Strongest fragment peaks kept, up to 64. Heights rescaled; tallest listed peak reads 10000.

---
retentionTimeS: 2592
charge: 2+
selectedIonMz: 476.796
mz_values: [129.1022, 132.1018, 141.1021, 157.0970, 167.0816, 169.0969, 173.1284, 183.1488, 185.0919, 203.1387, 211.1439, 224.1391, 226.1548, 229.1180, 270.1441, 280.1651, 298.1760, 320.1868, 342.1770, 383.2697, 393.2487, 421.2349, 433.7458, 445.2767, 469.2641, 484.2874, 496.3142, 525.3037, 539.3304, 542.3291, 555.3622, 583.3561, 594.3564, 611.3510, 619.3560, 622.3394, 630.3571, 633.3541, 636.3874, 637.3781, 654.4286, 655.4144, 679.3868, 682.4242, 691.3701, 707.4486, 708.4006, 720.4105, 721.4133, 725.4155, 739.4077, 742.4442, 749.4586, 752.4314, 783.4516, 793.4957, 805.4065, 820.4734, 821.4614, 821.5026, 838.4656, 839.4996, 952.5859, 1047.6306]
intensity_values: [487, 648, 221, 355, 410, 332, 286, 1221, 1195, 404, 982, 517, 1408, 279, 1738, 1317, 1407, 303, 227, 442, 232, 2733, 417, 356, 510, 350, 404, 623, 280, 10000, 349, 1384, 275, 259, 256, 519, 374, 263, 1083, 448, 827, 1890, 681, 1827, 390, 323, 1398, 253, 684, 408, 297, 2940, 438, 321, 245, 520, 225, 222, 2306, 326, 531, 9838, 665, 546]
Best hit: LPSIPKNAL
Confidence in the match: fairly confident, 95%
Calculated monoisotopic mass: 951.5753 Da | Source protein: AKT-interacting protein (AKTIP, Q9H8T0) | Protein's organism: Homo sapiens | Measured neutral mass: 951.577 Da | Order not shown by the fragments: K6-N7
Peak labels:
132.1018 → y1
157.0970 → int PS-CO
167.0816 → int PS-H2O
183.1488 → a2
185.0919 → int PS
203.1387 → y2
211.1439 → b2
226.1548 → int PK
280.1651 → b3-H2O
298.1760 → b3
393.2487 → b4-H2O
445.2767 → y4
525.3037 → y5-NH3
542.3291 → y5
655.4144 → y6
725.4155 → y7-NH3
742.4442 → y7
839.4996 → y8
952.5859 → precursor

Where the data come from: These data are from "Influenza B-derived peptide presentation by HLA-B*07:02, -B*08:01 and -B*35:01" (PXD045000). Taxonomy: Homo sapiens. The sample: strain: C1R.B*07:02; material: B-lymphoblastoid cells; genotype: transfected with HLA-B*07:02; treatment: uninfected; extract: HLA class I peptides immunopurified with W6/32 antibody; fraction: pool 8. Take into account that no protease digestion was applied to these peptides. The data come from Q Exactive.